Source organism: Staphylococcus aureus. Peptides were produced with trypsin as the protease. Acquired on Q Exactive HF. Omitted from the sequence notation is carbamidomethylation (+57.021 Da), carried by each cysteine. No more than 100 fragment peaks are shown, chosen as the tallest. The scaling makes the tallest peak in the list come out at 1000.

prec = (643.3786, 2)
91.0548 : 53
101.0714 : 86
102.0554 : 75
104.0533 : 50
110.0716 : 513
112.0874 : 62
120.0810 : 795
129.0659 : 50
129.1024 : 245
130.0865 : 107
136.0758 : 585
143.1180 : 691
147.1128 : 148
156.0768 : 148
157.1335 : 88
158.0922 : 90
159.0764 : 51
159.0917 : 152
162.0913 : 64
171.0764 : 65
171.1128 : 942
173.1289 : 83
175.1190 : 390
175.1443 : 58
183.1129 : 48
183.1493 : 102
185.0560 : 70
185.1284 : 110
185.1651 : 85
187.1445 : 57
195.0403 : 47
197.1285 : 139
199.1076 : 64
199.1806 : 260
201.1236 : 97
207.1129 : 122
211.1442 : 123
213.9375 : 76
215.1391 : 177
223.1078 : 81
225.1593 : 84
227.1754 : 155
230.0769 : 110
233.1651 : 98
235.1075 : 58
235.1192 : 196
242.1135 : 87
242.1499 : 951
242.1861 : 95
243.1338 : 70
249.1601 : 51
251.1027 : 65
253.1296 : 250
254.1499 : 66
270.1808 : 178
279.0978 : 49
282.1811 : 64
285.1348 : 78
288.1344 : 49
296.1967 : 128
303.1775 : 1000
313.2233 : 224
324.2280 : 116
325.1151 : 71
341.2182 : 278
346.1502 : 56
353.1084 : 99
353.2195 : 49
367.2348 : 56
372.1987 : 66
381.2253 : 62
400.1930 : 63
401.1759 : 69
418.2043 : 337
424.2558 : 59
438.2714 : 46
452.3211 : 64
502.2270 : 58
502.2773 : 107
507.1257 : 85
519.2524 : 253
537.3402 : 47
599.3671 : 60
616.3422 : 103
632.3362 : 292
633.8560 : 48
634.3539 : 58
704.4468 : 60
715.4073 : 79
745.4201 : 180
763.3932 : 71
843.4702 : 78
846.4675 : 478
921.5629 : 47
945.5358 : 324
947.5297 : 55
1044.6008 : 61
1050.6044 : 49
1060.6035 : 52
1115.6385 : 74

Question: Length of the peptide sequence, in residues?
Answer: Residues: 13.

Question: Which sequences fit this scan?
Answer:
- AVAVVTLITN(deam)GAR [98%]

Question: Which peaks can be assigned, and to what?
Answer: 175.1190 y1 | 303.1775 y3 | 418.2043 y4 | 519.2524 y5 | 632.3362 y6 | 745.4201 y7 | 846.4675 y8 | 945.5358 y9 | 1044.6008 y10 | 1115.6385 y11 | 171.1128 b2 | 242.1499 b3 | 341.2182 b4 | 158.0922 y1-NH3 | 400.1930 y4-H2O | 401.1759 y4-NH3 | 502.2270 y5-NH3 | 143.1180 a2 | 313.2233 a4 | 101.0714 internal GA-CO | 129.0659 internal GA | 173.1289 internal VT-CO | 183.1129 internal VT-H2O | 187.1445 internal TL-CO | 197.1285 internal TL-H2O | 199.1806 internal LI-CO | 201.1236 internal VT | 215.1391 internal TL | 227.1754 internal LI | 270.1808 internal VAV | 112.0874 imm. R-NH3

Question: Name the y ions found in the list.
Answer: y1, y3, y4, y5, y6, y7, y8, y9, y10 and y11.

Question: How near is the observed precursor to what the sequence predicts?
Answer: We calculate m/z 643.3774, so the error is +1.9 ppm.